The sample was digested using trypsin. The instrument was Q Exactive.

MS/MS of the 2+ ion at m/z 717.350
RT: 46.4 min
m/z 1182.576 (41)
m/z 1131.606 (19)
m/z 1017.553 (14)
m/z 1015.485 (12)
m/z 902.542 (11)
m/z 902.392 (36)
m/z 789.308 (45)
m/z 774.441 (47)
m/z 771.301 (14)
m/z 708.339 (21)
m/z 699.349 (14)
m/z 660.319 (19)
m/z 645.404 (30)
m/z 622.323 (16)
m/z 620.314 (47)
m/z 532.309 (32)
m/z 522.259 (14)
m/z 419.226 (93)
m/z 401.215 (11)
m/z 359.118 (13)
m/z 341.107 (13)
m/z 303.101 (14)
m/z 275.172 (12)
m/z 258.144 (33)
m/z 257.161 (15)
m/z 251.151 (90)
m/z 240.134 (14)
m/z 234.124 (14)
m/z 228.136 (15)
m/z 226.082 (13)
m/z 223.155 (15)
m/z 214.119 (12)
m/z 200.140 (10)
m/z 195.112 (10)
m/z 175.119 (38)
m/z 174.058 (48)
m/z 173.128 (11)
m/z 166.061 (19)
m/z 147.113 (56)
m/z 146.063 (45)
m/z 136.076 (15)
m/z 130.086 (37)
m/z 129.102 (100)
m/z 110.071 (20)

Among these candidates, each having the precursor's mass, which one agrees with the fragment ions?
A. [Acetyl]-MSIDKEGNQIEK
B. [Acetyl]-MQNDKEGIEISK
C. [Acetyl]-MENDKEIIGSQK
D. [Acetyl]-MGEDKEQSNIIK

Best fit: C

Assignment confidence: 99%
What each peak is: 129.102 is y1-H2O, 130.086 is y1-NH3, 146.063 is a1, 147.113 is y1, 174.058 is b1, 257.161 is y2-H2O, 258.144 is y2-NH3, 275.172 is y2, 303.101 is b2, 341.107 is END-H2O internal, 359.118 is END internal, 401.215 is y4-H2O, 419.226 is y4, 532.309 is y5, 708.339 is precursor-H2O++, 771.301 is b6-H2O, 774.441 is y7, 789.308 is b6, 902.392 is b7, 1015.485 is b8, 1017.553 is y9, 1131.606 is y10